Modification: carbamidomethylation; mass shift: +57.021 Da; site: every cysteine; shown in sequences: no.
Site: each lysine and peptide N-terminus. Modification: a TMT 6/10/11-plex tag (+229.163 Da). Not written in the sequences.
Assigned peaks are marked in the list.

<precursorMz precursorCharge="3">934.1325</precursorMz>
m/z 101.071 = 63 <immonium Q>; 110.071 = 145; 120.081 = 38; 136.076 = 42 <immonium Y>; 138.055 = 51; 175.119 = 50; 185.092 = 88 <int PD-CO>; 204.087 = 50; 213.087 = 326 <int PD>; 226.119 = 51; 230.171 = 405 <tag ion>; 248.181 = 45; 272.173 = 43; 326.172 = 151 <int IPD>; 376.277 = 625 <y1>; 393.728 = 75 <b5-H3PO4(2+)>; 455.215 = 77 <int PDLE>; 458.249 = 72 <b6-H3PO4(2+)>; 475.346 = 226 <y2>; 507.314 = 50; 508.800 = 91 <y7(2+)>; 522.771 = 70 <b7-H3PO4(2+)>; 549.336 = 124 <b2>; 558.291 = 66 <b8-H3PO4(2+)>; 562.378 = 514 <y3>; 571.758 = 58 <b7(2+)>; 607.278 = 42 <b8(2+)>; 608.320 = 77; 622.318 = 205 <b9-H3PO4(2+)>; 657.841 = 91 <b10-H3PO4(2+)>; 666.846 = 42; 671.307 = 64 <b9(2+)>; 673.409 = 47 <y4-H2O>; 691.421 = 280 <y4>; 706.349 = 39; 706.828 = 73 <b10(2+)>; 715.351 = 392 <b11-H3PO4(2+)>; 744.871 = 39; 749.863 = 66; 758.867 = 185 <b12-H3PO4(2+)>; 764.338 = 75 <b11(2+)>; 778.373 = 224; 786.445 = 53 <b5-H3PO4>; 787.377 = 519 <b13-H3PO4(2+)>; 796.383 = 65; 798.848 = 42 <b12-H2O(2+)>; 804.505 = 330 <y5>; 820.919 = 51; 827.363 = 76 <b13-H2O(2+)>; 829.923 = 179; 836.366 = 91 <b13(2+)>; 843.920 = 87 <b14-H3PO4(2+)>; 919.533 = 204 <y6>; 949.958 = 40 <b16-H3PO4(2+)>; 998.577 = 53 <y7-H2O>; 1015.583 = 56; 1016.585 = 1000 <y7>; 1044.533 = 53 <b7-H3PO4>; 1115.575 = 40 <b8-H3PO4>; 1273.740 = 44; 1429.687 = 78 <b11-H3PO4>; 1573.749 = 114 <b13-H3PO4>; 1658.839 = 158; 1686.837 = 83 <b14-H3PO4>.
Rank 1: YRPAS(ph)EEAQADSGIPDLESVK (confident, 99%)
Molecular formula: C112[13C]8H193N28[15N]2O44P
Calculated monoisotopic mass: 2799.3734 Da
Explained intensity: 83%
Bond coverage: 14 of 20
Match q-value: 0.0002
Protein's organism: Rattus norvegicus
Stretches of unproven order: Y1-R2, P3-E7, S12-G13

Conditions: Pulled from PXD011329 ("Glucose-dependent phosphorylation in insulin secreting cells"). Species sampled: Rattus norvegicus. Experimental condition: strain: INS-1E; material: cell lysate; medium: Krebs-Ringer bicarbonate HEPES buffer; extract: TiO2 phosphopeptide-enriched; multiplexed conditions: high glucose 16.7 mM and low glucose 2.5 mM at 5, 30 and 60 min. The digesting enzyme was trypsin. Spectra from LTQ Orbitrap Elite.